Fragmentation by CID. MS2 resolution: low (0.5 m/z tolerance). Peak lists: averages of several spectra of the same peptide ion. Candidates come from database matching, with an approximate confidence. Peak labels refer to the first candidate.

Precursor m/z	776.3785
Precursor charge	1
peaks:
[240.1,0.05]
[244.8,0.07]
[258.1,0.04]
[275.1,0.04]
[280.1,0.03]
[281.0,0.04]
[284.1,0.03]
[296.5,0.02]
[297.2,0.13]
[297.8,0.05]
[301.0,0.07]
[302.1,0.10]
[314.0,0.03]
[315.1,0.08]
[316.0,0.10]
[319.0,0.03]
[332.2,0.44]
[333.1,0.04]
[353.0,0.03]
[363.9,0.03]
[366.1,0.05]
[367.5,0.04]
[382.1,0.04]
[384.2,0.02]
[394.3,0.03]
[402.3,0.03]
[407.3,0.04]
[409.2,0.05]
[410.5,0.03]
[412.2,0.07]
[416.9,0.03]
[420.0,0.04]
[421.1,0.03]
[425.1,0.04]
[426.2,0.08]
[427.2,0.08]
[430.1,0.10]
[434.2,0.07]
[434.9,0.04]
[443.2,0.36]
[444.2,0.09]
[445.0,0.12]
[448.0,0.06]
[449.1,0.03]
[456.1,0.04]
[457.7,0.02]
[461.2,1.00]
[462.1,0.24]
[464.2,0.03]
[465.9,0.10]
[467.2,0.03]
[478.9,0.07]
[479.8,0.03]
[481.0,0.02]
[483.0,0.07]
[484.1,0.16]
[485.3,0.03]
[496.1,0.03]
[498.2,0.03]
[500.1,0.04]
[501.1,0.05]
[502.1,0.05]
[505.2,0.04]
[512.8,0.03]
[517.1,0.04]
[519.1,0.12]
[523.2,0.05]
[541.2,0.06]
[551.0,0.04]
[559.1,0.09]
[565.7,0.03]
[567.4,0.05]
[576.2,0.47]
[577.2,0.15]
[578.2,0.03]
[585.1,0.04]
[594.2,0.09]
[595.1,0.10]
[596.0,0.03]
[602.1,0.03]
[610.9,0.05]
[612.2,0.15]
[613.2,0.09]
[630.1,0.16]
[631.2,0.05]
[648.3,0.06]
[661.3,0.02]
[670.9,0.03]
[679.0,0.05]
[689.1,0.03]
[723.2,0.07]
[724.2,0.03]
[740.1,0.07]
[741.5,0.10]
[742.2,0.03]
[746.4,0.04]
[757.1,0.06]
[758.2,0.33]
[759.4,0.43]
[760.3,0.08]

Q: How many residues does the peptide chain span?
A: Peptide length = 7 residues.

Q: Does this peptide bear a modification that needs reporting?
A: No modifications to list.

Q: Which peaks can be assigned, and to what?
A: 332.2 [y3 +GQK], 461.2 [y4 +E], 576.2 [y5 +D], 316.0 [b3 +SLD], 445.0 [b4 +E], 630.1 [b6 +GQ], 315.1 [y3-NH3], 443.2 [y4-H2O], 484.1 [b5-H2O], 612.2 [b6-H2O], 758.2 [precursor-H2O], 444.2 [y4-H2O M+1], 462.1 [y4 M+1], 485.3 [b5-H2O M+1], 577.2 [y5 M+1], 631.2 [b6 M+1]

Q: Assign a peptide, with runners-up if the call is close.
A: SLDEGQK
Match probability: 99%
Next best: -

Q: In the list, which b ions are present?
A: b3, b4 and b6.

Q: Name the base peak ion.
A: m/z 461.2 is y4: the last 4 residues (EGQK), charge 1+.

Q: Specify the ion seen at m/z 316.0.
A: m/z 316.0 = b3; the first 3 residues (SLD), charge 1+.